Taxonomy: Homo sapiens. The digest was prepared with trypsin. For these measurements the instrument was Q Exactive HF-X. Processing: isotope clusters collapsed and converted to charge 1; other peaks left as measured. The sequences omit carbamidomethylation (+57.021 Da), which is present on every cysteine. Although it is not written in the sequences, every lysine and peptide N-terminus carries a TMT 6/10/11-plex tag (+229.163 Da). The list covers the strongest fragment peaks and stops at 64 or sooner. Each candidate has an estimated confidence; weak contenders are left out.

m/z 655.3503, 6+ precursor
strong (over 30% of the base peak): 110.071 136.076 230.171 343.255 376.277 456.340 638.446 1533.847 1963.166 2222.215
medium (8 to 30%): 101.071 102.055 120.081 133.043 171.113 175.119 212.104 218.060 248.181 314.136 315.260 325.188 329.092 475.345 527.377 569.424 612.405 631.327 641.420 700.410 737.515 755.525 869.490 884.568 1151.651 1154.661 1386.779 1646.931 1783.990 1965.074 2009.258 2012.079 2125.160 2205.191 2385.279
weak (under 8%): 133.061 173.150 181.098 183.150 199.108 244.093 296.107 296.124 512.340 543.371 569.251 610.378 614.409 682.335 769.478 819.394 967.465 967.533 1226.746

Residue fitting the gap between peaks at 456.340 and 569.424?
The gap is 113.084, which matches leucine or isoleucine (L/I), residue mass 113.084.

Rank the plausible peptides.
ILLSVEPTDQGCYPLNNHLFCKPCHVK (confident, 99%)

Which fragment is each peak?
- imm. Q, 101.07
- imm. E, 102.06
- imm. H, 110.07
- imm. F, 120.08
- imm. C(cam), 133.04
- imm. Y, 136.08
- int. PT-CO, 171.11
- int. PT-H2O, 181.10
- int. PT, 199.11
- int. GC, 218.06
- intact tag, 230.17
- int. DQ, 244.09
- int. PTD-H2O, 296.12
- int. PTD, 314.14
- a_1, 315.26
- int. PLN, 325.19
- b_1, 343.26
- y_1, 376.28
- b_2, 456.34
- y_2, 475.35
- b_3, 569.42
- y_3, 612.41
- b_4-H2O, 638.45
- b_5-H2O, 737.52
- b_5, 755.53
- y_5, 869.49
- b_6, 884.57
- y_6, 1226.75
- y_7, 1386.78
- y_8, 1533.85
- y_9, 1646.93
- y_10, 1783.99
- y_12, 2012.08
- y_13, 2125.16
- y_14-NH3, 2205.19
- y_14, 2222.22
- y_15, 2385.28

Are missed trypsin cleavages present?
No site was missed.